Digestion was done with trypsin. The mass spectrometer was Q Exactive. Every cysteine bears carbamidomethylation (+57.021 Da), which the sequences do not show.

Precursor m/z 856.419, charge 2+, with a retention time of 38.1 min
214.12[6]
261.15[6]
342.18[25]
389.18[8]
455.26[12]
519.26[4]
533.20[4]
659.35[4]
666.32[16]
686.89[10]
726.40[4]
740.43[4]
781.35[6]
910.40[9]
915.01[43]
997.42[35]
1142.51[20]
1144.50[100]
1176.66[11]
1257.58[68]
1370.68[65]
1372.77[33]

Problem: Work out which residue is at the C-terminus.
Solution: Arginine (R).

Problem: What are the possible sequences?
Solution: NVQLIFSEDFGTEGR
Confidence in the match: confident
Alternative assignments: none in contention

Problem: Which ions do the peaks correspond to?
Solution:
y10: 1144.50
y11: 1257.58
y12: 1370.68
y9: 997.42
b3: 342.18
y6: 666.32
b4: 455.26
y8: 910.40
y7: 781.35
b2: 214.12
y5: 519.26

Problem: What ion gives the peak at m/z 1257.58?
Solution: m/z 1257.58 is due to y11, that is, the last 11 residues (IFSEDFGTEGR), charge 1+.

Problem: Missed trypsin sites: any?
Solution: None were missed.